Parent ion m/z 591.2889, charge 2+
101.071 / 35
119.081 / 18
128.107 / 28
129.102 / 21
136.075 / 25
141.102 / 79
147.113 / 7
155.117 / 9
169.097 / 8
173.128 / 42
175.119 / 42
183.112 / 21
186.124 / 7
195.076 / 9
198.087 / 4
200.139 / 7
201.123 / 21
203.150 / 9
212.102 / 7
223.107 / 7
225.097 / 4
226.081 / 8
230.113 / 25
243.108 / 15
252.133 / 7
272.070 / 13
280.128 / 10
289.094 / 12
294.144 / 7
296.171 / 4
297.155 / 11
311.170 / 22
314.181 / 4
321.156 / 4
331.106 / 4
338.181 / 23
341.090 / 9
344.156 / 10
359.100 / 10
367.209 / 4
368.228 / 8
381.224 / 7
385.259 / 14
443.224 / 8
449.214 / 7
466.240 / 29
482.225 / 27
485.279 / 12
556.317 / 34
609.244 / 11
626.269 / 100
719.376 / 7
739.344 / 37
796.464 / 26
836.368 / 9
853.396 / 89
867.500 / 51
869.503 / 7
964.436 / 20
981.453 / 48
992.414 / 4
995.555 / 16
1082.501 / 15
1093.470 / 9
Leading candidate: VTQNIC[+57.0215]QYR (0.99)
Monoisotopic mass: 1180.5659 Da
Precursor mass error: -2.2 ppm
Intensity explained: 53%
Cleavages seen: 8 of 8
Protein: Cell cycle and apoptosis regulator protein 2 (CCAR2, Q8N163)
Residues: 749-757
Taxon: Homo sapiens
Residues the ladder does not order: none
Marked peaks: 626.269 is y4, 853.396 is y6, 981.453 is y7, 173.128 is a2, 175.119 is y1, 101.071 is imm(Q), 466.240 is y3, 230.113 is int. TQ, 136.075 is imm(Y), 338.181 is y2, 311.170 is b3-H2O, 201.123 is b2, 183.112 is b2-H2O, 964.436 is y7-NH3, 1082.501 is y8, 243.108 is int. QN, 289.094 is int. C[+57.0215]Q, 609.244 is y4-NH3, 344.156 is int. TQN, 836.368 is y6-NH3, 443.224 is b4, 212.102 is int. TQ-H2O, 449.214 is y3-NH3, 321.156 is y2-NH3

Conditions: Species: Homo sapiens. Conditions of this sample: run type: fraction series; strain: MHCC97H; material: cells; health: hepatocellular carcinoma; method: Q Exactive, data-dependent LC-MS/MS. Peptides were fragmented with HCD.